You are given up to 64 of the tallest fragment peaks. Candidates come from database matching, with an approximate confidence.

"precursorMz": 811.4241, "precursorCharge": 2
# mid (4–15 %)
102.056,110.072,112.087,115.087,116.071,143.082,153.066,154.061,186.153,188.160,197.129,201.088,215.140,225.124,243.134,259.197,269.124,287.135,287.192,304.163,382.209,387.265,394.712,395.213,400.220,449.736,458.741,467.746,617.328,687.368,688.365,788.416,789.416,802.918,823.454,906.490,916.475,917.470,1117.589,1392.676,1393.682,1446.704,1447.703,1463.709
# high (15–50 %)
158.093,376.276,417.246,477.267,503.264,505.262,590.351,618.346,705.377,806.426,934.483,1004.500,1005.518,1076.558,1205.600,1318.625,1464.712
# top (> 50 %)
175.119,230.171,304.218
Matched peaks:
102.056  imm(E)
112.087  imm(R-17)
115.087  internal AA-28
143.082  internal AA
158.093  y1-17
175.119  y1
201.088  internal AE
215.140  internal EL-28
225.124  internal EL-18
230.171  cleaved tag
243.134  internal EL
259.197  a1
287.135  y2-17
287.192  b1
304.163  y2
400.220  y3-17
417.246  y3
477.267  a2
505.262  b2
590.351  a3
617.328  y5
618.346  b3
687.368  b4-18
688.365  y6
705.377  b4
788.416  b5-18
802.918  prec-17^2
806.426  b5
906.490  a6
916.475  b6-18
917.470  y8
934.483  b6
1004.500  y9
1005.518  b7
1076.558  b8
1117.589  y10
1205.600  b9
1318.625  y11-17
Assignment: (tmt)-GW(diox)LSTQAAELER (prob. 90%)
PTMs: a TMT 6/10/11-plex tag on the N-terminus and dioxidation on W2 | Formula: C67[13C]4H113N18[15N]O24 | Share of listed intensity explained: 70% | Bond coverage: 11 of 11 | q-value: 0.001 | Taxon: Mus musculus | Observed mass: 1620.834 Da | Residues whose order the peaks leave open: none

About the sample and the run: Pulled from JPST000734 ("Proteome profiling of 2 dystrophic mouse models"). Species of origin: Mus musculus. Experimental condition: strain: C57BL/6 background; material: tibialis anterior muscle; health: mixed: healthy and Duchenne muscular dystrophy models; time: 80 weeks of age; multiplexed genotypes: wild type, mdx, mdx52 (3 mice each); fraction: IEF fraction 58. The proteins underwent trypsin digestion. For these measurements the instrument was Q Exactive and fragmentation was done by HCD.